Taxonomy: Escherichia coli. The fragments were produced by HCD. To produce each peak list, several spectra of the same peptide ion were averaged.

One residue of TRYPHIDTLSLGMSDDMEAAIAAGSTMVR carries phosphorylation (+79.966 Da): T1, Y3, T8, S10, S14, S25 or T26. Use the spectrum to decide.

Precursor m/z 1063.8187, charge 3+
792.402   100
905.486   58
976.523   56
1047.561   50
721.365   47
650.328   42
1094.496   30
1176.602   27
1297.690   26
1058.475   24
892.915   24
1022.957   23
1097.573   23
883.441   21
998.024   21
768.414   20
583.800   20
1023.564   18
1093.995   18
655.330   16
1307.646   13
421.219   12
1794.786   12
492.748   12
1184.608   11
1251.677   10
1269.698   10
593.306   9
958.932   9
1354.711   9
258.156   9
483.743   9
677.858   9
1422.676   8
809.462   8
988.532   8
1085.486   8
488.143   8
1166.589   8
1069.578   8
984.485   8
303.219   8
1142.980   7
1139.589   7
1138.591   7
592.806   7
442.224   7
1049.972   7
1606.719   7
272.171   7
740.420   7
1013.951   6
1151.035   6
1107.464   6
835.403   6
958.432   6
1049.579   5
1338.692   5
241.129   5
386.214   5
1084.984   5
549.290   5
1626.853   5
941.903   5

The site that agrees with b10 at 1184.608, b11 at 1297.690 and b12 at 1354.711 is S14 and not S10. Take b8²⁺ at 492.748, b9 at 1097.573 and b11 at 1297.690: this evidence fits S14 and not T8. Judged by b7 at 883.441, b9 at 1097.573 and b11 at 1297.690, the fit is to S14 and not to Y3. The modification lies on S14, hence TRYPHIDTLSLGMS(ph)DDMEAAIAAGSTMVR.

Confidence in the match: confident
Matched peaks: 593.306: y5 | 650.328: y6 +G | 721.365: y7 +A | 792.402: y8 +A | 905.486: y9 +I | 976.523: y10 +A | 1047.561: y11 +A | 1176.602: y12 +E | 1307.646: y13 +M | 1422.676: y14 +D | 258.156: b2 +TR | 421.219: b3 +Y | 655.330: b5 +PH | 768.414: b6 +I | 883.441: b7 +D | 442.224: b7²⁺ | 984.485: b8 +T | 492.748: b8²⁺ | 1097.573: b9 +L | 549.290: b9²⁺ | 1184.608: b10 +S | 592.806: b10²⁺ | 1297.690: b11 +L | 1354.711: b12 +G | 677.858: b12²⁺ | 941.903: b16²⁺ | 1107.464: b19²⁺ +MEA | 1142.980: b20²⁺ +A | 1606.719: y16-H3PO4 | 1794.786: y18-H3PO4 | 241.129: b2-NH3 | 483.743: b8-H2O²⁺ | 1166.589: b10-H2O | 583.800: b10-H2O²⁺ | 835.403: b15-H3PO4²⁺ | 892.915: b16-H3PO4²⁺ | 958.432: b17-H3PO4²⁺ | 1022.957: b18-H3PO4²⁺ | 1058.475: b19-H3PO4²⁺ | 1093.995: b20-H3PO4²⁺ | 740.420: a6 | 1069.578: a9 | 1269.698: a11 | 958.932: b17-H3PO4²⁺+i | 1094.496: b20-H3PO4²⁺+i